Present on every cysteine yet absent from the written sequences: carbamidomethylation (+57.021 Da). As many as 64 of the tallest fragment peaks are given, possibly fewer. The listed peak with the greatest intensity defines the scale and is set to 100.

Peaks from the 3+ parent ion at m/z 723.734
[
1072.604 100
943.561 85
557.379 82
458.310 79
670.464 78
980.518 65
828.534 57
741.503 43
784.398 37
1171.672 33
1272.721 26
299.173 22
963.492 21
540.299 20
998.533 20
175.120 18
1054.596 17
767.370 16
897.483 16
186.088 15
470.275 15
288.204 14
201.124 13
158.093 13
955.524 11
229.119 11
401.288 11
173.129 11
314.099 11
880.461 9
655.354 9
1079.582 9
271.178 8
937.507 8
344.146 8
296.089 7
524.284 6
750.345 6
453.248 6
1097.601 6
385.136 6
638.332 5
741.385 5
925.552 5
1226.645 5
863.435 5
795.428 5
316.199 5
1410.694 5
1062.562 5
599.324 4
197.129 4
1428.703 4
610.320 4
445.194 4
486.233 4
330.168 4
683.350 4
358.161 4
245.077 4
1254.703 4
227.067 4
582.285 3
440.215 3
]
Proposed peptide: NALK(carb)ANELTVEDSAIVGIIR (prob. 90%)
Share of listed intensity explained: 89%
Bonds covered: 17 of 19
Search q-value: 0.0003
Protein's organism: Enterobacter cloacae
Precursor neutral mass: 2168.180 Da
Stretches of unproven order: N1-A2, A5-N6
What each peak is:
[
1072.604 100 [y10]
943.561 85 [y9]
557.379 82 [y5]
458.310 79 [y4]
670.464 78 [y6]
980.518 65 [b9-H2O]
828.534 57 [y8]
741.503 43 [y7]
784.398 37 [b7]
1171.672 33 [y11]
1272.721 26 [y12]
299.173 22 [b3]
963.492 21 [?]
540.299 20 [b10-H2O++]
998.533 20 [b9]
175.120 18 [y1]
1054.596 17 [y10-H2O]
767.370 16 [b7-NH3]
897.483 16 [b8]
186.088 15 [b2]
470.275 15 [b4]
288.204 14 [y2]
201.124 13 [TV internal]
158.093 13 [a2]
955.524 11 [?]
229.119 11 [VE internal]
401.288 11 [y3]
173.129 11 [TV-CO internal]
314.099 11 [?]
880.461 9 [b8-NH3]
655.354 9 [b6]
1079.582 9 [b10-H2O]
271.178 8 [a3]
937.507 8 [?]
344.146 8 [VED internal]
296.089 7 [?]
524.284 6 [b5-NH3]
750.345 6 [?]
453.248 6 [b4-NH3]
1097.601 6 [b10]
385.136 6 [?]
638.332 5 [b6-NH3]
741.385 5 [?]
925.552 5 [y9-H2O]
1226.645 5 [b11]
863.435 5 [?]
795.428 5 [?]
316.199 5 [?]
1410.694 5 [b13-H2O]
1062.562 5 [?]
599.324 4 [?]
197.129 4 [?]
1428.703 4 [b13]
610.320 4 [?]
445.194 4 [TVED internal]
486.233 4 [K(carb)ANE internal]
330.168 4 [TVE internal]
683.350 4 [?]
358.161 4 [?]
245.077 4 [ED internal]
1254.703 4 [y12-H2O]
227.067 4 [ED-H2O internal]
582.285 3 [?]
440.215 3 [?]
]

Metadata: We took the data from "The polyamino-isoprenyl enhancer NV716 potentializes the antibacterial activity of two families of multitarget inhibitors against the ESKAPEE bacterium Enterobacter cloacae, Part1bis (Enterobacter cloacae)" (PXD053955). This sample is of Enterobacter cloacae origin. Sample conditions: strain: ATCC 23355; material: cell lysate; extract: streptavidin enrichment of click-labelled proteins. Proteins were digested with trypsin. Data acquired on Q Exactive Plus. Fragment m/z values are singly charged equivalents where a charge could be assigned, and as recorded otherwise.